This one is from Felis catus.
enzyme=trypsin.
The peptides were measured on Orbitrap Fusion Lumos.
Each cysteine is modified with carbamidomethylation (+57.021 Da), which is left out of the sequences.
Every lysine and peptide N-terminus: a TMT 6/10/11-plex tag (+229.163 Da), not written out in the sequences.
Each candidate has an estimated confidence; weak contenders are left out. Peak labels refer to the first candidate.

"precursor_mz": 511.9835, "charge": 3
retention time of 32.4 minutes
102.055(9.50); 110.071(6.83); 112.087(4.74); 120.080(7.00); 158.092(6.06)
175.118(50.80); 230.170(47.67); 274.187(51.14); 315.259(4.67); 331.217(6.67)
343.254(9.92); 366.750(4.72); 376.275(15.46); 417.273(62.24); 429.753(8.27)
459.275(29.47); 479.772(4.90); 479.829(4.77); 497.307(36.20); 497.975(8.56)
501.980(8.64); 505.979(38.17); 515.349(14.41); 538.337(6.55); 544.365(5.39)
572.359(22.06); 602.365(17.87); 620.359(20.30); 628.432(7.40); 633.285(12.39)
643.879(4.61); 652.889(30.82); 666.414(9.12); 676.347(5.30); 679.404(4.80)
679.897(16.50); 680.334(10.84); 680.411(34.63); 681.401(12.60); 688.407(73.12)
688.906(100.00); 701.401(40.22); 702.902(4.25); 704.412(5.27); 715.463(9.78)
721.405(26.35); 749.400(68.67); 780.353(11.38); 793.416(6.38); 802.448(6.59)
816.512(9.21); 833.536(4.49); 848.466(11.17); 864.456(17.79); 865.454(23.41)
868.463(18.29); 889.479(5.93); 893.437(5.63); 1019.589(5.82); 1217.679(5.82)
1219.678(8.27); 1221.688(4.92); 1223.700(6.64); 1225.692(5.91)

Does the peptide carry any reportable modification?
No, none to report.

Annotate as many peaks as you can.
175.118 -> y1 +R, 366.750 -> y4^2 +SLK, 833.536 -> y5 +T, 417.273 -> y5^2, 538.337 -> y7^2 +LE, 602.365 -> y8^2 +Q, 331.217 -> b1 +T, 459.275 -> b2 +Q, 572.359 -> b3 +L, 701.401 -> b4 +E, 802.448 -> b5 +T, 889.479 -> b6 +S, 680.411 -> b8^2 +LK, 158.092 -> y1-NH3, 515.349 -> y2-NH3, 628.432 -> y3-NH3, 715.463 -> y4-NH3, 816.512 -> y5-NH3, 544.365 -> a3, 505.979 -> precursor-H2O^3, 102.055 -> imm(E), 112.087 -> imm(R-NH3), 230.170 -> intact tag

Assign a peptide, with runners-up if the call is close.
TQLETSLKR [99%]

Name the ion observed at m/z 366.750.
For m/z 366.750, the assignment is y4^2: the last 4 residues (SLKR), charge 2+.

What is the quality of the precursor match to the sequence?
From the calculated m/z, 511.9837, an error of -0.3 ppm follows.